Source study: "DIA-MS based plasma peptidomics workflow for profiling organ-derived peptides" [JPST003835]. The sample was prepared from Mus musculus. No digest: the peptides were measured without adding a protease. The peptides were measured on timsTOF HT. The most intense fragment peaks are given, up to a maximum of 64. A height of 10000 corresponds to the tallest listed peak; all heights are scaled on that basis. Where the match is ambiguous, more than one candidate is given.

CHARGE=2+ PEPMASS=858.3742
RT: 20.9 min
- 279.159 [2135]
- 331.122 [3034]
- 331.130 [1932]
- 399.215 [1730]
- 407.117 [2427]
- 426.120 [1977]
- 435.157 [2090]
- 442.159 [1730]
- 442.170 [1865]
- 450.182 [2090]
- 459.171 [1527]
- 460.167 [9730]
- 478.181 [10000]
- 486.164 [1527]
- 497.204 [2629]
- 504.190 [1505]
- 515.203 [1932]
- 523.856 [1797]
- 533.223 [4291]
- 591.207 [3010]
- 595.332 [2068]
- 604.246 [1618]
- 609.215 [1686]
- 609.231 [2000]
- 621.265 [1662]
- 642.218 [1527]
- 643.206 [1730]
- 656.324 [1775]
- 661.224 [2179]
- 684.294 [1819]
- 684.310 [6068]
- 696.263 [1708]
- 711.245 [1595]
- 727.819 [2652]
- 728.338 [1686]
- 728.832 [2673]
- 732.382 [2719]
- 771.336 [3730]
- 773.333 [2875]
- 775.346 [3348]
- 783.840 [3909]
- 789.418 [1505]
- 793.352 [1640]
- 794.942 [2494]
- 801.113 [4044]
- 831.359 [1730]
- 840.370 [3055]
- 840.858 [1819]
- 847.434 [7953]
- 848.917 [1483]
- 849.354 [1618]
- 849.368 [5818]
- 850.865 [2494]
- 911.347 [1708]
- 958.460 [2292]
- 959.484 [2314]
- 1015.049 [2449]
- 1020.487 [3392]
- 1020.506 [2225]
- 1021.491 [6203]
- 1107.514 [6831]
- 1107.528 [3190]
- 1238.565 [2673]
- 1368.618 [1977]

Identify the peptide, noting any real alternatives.
SSSSEMSSSGGHFGLKM - 0.99

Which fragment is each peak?
595.332 [y5], 732.382 [y6], 789.418 [y7], 1020.487 [y10], 1107.528 [y11], 1238.565 [y12], 684.310 [y13(2+)], 727.819 [y14(2+)], 771.336 [y15(2+)], 478.181 [b5], 609.215 [b6], 696.263 [b7], 783.840 [b16(2+)], 331.122 [b4-H2O], 460.167 [b5-H2O], 591.207 [b6-H2O], 775.346 [b16-NH3(2+)], 450.182 [a5], 849.368 [prec-H2O(2+)], 435.157 [int. SSEM]

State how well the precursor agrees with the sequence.
Computed m/z 858.3718, giving +2.8 ppm error.

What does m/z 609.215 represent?
Identity of m/z 609.215: b6 - the first 6 residues (SSSSEM), charge 1+.

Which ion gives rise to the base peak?
It is b5 at m/z 478.181: the first 5 residues (SSSSE), charge 1+.